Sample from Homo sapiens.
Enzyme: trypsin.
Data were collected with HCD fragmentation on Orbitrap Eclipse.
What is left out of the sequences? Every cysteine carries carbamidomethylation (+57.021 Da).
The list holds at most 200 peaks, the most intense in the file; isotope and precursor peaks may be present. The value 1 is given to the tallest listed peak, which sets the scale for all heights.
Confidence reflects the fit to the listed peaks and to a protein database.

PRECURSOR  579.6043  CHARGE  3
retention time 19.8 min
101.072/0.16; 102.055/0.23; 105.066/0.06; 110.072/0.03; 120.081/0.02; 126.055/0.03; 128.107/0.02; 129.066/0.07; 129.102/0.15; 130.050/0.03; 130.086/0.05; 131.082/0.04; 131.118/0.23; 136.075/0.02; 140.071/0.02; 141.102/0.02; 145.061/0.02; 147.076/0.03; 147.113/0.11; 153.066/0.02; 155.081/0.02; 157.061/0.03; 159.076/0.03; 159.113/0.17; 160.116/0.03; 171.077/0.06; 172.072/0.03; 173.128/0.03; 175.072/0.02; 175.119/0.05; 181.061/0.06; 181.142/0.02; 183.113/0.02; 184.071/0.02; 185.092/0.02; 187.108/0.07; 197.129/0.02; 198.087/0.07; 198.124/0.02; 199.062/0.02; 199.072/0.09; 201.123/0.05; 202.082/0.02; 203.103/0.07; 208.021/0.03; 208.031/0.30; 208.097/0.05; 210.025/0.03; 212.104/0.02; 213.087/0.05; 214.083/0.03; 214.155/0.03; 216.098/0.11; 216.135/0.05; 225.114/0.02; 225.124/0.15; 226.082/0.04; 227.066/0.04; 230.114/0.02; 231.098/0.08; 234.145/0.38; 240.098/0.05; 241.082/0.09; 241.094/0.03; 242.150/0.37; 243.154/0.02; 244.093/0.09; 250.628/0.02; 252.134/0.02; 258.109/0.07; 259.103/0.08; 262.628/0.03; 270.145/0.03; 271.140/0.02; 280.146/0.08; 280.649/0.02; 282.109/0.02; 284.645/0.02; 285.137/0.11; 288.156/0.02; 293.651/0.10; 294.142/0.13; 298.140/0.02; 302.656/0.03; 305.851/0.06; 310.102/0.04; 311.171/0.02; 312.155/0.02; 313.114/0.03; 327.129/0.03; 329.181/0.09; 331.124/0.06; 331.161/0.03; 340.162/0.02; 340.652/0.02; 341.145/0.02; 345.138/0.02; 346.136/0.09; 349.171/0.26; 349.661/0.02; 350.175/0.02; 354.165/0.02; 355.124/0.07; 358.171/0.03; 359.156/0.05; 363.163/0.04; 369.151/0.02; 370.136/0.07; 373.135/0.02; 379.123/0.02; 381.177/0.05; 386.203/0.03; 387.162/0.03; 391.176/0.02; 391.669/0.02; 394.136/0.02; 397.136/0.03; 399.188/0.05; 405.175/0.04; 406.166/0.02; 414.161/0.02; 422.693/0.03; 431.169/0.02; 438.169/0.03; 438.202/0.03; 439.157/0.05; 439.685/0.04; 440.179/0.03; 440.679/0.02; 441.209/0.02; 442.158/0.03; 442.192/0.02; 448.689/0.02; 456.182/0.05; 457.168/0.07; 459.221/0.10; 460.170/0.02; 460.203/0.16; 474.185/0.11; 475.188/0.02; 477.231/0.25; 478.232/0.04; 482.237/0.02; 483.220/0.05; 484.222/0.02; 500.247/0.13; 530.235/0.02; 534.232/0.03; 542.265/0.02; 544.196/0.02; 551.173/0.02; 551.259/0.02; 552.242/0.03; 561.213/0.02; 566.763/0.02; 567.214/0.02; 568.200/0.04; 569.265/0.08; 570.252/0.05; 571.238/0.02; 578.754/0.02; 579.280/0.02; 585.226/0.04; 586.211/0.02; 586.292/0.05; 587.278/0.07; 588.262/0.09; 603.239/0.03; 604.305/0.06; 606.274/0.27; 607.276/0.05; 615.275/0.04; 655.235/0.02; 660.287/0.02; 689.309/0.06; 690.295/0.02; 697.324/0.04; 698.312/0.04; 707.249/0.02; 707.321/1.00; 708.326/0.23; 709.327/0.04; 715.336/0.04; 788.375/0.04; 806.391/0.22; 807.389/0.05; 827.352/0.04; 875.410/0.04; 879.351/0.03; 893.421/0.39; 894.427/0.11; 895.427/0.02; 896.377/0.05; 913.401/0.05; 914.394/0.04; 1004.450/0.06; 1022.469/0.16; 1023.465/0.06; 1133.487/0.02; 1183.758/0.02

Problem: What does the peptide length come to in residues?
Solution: Length: 16 residues.

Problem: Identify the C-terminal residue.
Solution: K (lysine).

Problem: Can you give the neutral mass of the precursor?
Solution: Evaluating 3 × (m/z − 1.00728) gives 1735.791 Da.

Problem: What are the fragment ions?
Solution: 147.113: y1 +K, 234.145: y2 +S, 349.171: y3 +D, 477.231: y4 +Q, 606.274: y5 +E, 707.321: y6 +T, 354.165: y6^2+, 806.391: y7 +V, 893.421: y8 +S, 1022.469: y9 +E, 242.150: b2 +LQ, 329.181: b3 +S, 386.203: b4 +G, 500.247: b5 +N, 587.278: b6 +S, 715.336: b7 +Q, 129.102: y1-H2O, 130.086: y1-NH3, 216.135: y2-H2O, 331.161: y3-H2O, 459.221: y4-H2O, 460.203: y4-NH3, 230.114: y4-H2O^2+, 588.262: y5-H2O, 689.309: y6-H2O, 690.295: y6-NH3, 788.375: y7-H2O, 875.410: y8-H2O, 1004.450: y9-H2O, 1133.487: y10-NH3, 566.763: y10-H2O^2+, 225.124: b2-NH3, 311.171: b3-H2O, 312.155: b3-NH3, 482.237: b5-H2O, 483.220: b5-NH3, 569.265: b6-H2O, 570.252: b6-NH3, 697.324: b7-H2O, 698.312: b7-NH3, 827.352: b8-NH3, 913.401: b9-H2O, 214.155: a2, 145.061: int(SG), 159.113: int(SV-CO), 172.072: int(GN), 173.128: int(VT-CO), 183.113: int(VT-H2O), 184.071: int(NS-H2O), 187.108: int(SV), 198.087: int(QS-H2O), 201.123: int(VT), 202.082: int(NS), 203.103: int(TE-CO), 213.087: int(TE-H2O), 216.098: int(QS), 231.098: int(TE), 240.098: int(QE-H2O), 241.094: int(SGN-H2O), 244.093: int(QD), 258.109: int(QE), 259.103: int(SGN), 270.145: int(SVT-H2O), 288.156: int(SVT), 313.114: int(QDS-H2O), 327.129: int(SQE-H2O), 331.124: int(QDS), 341.145: int(TEQ-H2O), 345.138: int(SQE), 346.136: int(SGNS), 355.124: int(EQD-H2O), 359.156: int(TEQ), 373.135: int(EQD), 387.162: int(QSGN), 460.170: int(EQDS), 474.185: int(TEQD), 101.072: Q immonium, 102.055: E immonium, 160.116: int(SV-CO) iso1, 243.154: b2 iso1, 350.175: y3 iso1, 475.188: int(TEQD) iso1, 478.232: y4 iso1, 484.222: b5-NH3 iso1, 607.276: y5 iso1, 708.326: y6 iso1, 709.327: y6 iso2, 807.389: y7 iso1, 894.427: y8 iso1, 895.427: y8 iso2, 1023.465: y9 iso1

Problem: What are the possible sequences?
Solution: LQSGNSQESVTEQDSK (confident, 99%)

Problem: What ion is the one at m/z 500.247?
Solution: You are looking at b5 at m/z 500.247, which corresponds to the first 5 residues (LQSGN), charge 1+.

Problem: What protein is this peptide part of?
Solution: Immunoglobulin kappa constant (IGKC, P01834), residues 47 to 62; it is shared, with other genes numbering 1.

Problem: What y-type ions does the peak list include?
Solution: y1, y2, y3, y4, y5, y6, y7, y8 and y9.